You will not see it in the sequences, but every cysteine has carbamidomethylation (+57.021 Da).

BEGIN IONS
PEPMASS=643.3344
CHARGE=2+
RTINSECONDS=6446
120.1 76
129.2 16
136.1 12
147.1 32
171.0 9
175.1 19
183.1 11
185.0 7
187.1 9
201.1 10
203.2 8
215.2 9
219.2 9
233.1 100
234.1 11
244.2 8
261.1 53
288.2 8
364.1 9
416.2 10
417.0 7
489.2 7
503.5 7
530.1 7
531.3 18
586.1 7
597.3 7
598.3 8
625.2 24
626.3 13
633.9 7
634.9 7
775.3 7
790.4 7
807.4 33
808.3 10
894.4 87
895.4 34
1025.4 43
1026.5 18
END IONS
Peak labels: {"y1": 175.1, "y2": 288.2, "y4": 531.3, "y6": 807.4, "y7": 894.4, "y8": 1025.4, "b2": 261.1, "y6-NH3": 790.4, "b2-NH3": 244.2, "a2": 233.1, "a3": 364.1, "immonium Y": 136.1, "y6 isotope": 808.3, "y7 isotope": 895.4, "y8 isotope": 1026.5}
Suggested sequence: FLMSYLNEIR 99%
Formula: C59H92N14O16S; Precursor mass error: +0.5 ppm; Share of listed intensity explained: 58%; Backbone bonds with an ion: 6 of 9; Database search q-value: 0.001; Organism: Mus musculus; Observed mass: 1284.654 Da; Order not fixed by the main ion series: F1-L2, Y5-L6, N7-E8

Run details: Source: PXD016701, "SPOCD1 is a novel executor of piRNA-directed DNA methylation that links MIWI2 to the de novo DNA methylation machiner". Species of origin: Mus musculus. Experimental condition: material: foetal testis; time: embryonic day 16.5; genotype: Spocd1 HA-tagged (Spocd1HA/+); treatment: benzonase; extract: anti-HA immunoprecipitation. Proteins were digested with trypsin. Instrument: Orbitrap Fusion Lumos, HCD. Low-resolution MS/MS; allow 0.5 m/z on fragment masses.